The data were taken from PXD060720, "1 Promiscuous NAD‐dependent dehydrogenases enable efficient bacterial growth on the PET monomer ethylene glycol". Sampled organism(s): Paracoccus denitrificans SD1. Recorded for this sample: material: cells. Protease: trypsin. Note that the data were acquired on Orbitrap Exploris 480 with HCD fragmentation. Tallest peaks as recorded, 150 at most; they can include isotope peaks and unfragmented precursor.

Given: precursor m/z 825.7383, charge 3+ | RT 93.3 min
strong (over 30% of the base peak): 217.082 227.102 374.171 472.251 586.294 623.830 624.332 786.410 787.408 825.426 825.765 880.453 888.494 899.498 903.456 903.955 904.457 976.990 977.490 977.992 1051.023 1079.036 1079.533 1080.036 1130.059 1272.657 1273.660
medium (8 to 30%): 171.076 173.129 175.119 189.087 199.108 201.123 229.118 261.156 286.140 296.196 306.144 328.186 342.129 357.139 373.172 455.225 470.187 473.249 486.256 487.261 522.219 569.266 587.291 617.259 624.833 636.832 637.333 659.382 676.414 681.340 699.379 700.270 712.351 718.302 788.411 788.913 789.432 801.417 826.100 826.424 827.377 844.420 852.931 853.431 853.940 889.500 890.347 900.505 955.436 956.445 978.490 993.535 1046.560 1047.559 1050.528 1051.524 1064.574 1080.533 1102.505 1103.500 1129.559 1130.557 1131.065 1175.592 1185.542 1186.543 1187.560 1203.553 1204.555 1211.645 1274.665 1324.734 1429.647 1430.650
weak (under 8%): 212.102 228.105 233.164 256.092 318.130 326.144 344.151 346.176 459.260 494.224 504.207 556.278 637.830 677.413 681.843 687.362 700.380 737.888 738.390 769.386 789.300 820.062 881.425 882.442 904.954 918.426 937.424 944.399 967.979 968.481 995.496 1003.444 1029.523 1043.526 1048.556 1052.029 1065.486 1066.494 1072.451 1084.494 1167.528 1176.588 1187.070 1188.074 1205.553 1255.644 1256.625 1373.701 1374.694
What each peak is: a2 (173.129) | b2 (201.123) | y2 (261.156) | internal IGD (286.140) | b3-H2O (296.196) | internal NPN (326.144) | internal DPE (342.129) | internal FTP (346.176) | internal SIGD (373.172) | internal PEF (374.171) | y4-NH3 (455.225) | internal PEDQ (470.187) | y4 (472.251) | b5 (486.256) | b5 isotope (487.261) | y5-NH3 (569.266) | y5 (586.294) | internal PEDQF (617.259) | y11++ (636.832) | y11++ isotope (637.333) | y11++ 2nd isotope (637.830) | y12++ (687.362) | y6 (699.379) | y6 isotope (700.380) | b7 (712.351) | internal PEDQFT (718.302) | y7-NH3 (769.386) | y7 (786.410) | y7 isotope (787.408) | y7 2nd isotope (788.411) | precursor-NH3+++ (820.062) | b8 (827.377) | y15++ (882.442) | y8 (899.498) | y8 isotope (900.505) | b9-H2O (937.424) | b9 (955.436) | b9 isotope (956.445) | y9 (1046.560) | y9 isotope (1047.559) | y9 2nd isotope (1048.556) | b10-H2O (1084.494) | b10 (1102.505) | b10 isotope (1103.500) | b11-H2O (1185.542) | b11-H2O isotope (1186.543) | b11 (1203.553) | b11 isotope (1204.555) | b11 2nd isotope (1205.553) | y11 (1272.657) | y11 isotope (1273.660) | y11 2nd isotope (1274.665) | y12 (1373.701) | y12 isotope (1374.694) | b13 (1429.647) | b13 isotope (1430.650)
Best match: ISIGDPEDQFTPEFLSLNPNNK (99%)
Chemical formula: C110H167N27O38; Theoretical neutral mass: 2474.1965 Da; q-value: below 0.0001; Source protein: Glutathione S-transferase, N-terminal domain (Pden_2264, A1B4B2); Observed mass: 2474.193 Da; Order taken from the database: I1-S2, I3-D5, P6-E7, P12-E13, P19-N20, N21-K22
Another precursor seems to contribute: TDTGFFTETLDSRDPDIFGAIR/3 at m/z 825.40, with y1 (175.119) | b2 (217.082) | b3 (318.130) | b5 (522.219) | y6 (676.414) | y8 (888.494)